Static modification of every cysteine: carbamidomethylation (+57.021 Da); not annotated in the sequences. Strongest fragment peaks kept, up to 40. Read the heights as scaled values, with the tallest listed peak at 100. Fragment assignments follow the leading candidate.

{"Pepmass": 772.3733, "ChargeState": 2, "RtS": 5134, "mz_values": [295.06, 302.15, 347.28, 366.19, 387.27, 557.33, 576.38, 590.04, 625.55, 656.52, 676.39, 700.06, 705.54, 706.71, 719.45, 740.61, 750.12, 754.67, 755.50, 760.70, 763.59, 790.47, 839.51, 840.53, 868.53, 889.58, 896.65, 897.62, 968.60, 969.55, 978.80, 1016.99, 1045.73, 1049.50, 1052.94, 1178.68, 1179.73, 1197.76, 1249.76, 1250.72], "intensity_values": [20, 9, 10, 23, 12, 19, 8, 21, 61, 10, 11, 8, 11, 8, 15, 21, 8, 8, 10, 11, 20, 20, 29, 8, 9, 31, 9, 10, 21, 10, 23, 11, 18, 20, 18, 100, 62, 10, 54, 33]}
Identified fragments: {"347.28": "y3+ +TAR", "676.39": "y6+ +DTI", "839.51": "y7+ +Y", "968.60": "y8+ +E", "1178.68": "y10+ +PL", "590.04": "y10++", "1249.76": "y11+ +A", "625.55": "y11++", "295.06": "b2+ +FM[+15.9949]", "366.19": "b3+ +A", "576.38": "b5+ +PL", "705.54": "b6+ +E", "868.53": "b7+ +Y", "1197.76": "b10+ +DTI", "763.59": "prec-H2O++", "840.53": "y7+ M+1", "969.55": "y8+ M+1", "1179.73": "y10+ M+1", "1250.72": "y11+ M+1"}
Call: FM[+15.9949]APLEYDTITAR
Posterior probability: 0.99
Alternative assignments: none close
Molecular formula: C69H106N16O22S
Calculated mass: 1542.7388 Da
Error: -4.4 ppm
Share of listed intensity explained: 64%
Bonds covered: 6 of 12
Neutral mass: 1542.732 Da

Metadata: In terms of species, the sample is from Staphylococcus aureus subsp. aureus str. Newman. Experimental condition: strain: Newman; material: cells; medium: chemically defined medium without methionine; treatment: methionine addition after methionine deprivation; dose: 10 mM methionine; time: 60 min after methionine addition; method: Orbitrap Elite, label-free. Cleavage enzyme: trypsin. Method used for fragmentation: CID. Fragments were measured at unit resolution, so match them within 0.5 m/z.